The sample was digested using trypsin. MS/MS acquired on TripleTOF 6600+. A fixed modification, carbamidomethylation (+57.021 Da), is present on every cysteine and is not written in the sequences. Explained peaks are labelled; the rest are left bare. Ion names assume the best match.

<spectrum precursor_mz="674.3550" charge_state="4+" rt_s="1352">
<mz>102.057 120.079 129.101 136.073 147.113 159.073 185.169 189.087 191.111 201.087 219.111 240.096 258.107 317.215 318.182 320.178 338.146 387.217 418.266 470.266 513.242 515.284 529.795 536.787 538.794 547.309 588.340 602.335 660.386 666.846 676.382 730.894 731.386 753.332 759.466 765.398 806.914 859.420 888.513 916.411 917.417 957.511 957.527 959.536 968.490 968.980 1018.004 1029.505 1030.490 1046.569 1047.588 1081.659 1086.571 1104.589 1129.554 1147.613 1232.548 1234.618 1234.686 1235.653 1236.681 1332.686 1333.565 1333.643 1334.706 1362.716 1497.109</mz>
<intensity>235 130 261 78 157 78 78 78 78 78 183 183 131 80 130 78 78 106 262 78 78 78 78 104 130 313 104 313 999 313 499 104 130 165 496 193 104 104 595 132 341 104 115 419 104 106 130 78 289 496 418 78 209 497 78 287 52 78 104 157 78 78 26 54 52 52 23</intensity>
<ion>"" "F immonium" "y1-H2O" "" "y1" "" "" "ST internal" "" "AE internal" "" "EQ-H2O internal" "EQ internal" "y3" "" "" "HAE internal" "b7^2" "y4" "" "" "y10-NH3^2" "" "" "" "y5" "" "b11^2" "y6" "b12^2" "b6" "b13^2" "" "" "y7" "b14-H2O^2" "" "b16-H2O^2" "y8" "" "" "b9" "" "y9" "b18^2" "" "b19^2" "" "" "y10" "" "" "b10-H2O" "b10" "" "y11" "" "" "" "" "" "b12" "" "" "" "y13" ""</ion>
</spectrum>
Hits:
* KPIHAEPPSFVEQSTSAEVLETGIK	99%
Mods: none
Calculated mass: 2693.3912 Da
Precursor error: -0.1 ppm
Explained intensity: 66%
Bond coverage: 17 of 24
Neutral mass: 2693.391 Da
Order taken from the database: K1-E6, P8-S9, G23-I24